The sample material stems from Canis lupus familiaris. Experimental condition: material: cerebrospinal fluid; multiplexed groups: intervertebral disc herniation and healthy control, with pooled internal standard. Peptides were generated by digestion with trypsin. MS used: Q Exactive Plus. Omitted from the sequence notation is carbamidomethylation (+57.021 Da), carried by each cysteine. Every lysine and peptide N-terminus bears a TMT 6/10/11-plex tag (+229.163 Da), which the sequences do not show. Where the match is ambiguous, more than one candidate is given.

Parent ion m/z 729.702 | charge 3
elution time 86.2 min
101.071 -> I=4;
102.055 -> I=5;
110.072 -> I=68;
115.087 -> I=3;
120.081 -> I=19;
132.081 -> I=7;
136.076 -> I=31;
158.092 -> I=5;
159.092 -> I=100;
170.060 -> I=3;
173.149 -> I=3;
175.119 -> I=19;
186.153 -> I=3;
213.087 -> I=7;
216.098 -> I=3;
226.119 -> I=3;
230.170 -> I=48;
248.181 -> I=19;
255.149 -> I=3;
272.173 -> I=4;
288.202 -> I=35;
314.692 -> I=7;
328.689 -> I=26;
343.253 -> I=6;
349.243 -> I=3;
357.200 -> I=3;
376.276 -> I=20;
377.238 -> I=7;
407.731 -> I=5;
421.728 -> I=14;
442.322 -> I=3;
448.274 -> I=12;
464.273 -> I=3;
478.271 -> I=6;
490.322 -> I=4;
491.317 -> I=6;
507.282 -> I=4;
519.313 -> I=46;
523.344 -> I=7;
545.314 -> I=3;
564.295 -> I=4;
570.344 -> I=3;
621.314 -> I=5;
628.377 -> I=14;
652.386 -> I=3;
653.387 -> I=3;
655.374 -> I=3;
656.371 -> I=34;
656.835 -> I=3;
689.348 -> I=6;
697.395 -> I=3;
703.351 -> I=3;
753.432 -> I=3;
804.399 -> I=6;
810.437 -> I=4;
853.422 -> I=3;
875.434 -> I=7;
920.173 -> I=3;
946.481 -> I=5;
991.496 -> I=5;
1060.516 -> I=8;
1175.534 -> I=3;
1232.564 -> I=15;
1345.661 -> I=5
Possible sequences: {"FAAHWLGDNAATWNDLR": 0.99}
Monoisotopic mass: 2186.0860 Da | Intensity explained: 71% | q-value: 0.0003 | Observed mass: 2186.084 Da | Order not fixed by the main ion series: W13-D15
Marked peaks: 175.119 is y1+ | 288.202 is y2+ | 703.351 is y5+ | 804.399 is y6+ | 875.434 is y7+ | 946.481 is y8+ | 1060.516 is y9+ | 1175.534 is y10+ | 1232.564 is y11+ | 377.238 is b1+ | 448.274 is b2+ | 519.313 is b3+ | 656.371 is b4+ | 328.689 is b4++ | 421.728 is b5++ | 478.271 is b6++ | 564.295 is b8++ | 621.314 is b9++ | 656.835 is b10++ | 158.092 is y1-NH3+ | 349.243 is a1+ | 491.317 is a3+ | 628.377 is a4+ | 110.072 is imm. H | 120.081 is imm. F | 159.092 is imm. W | 230.170 is cleaved tag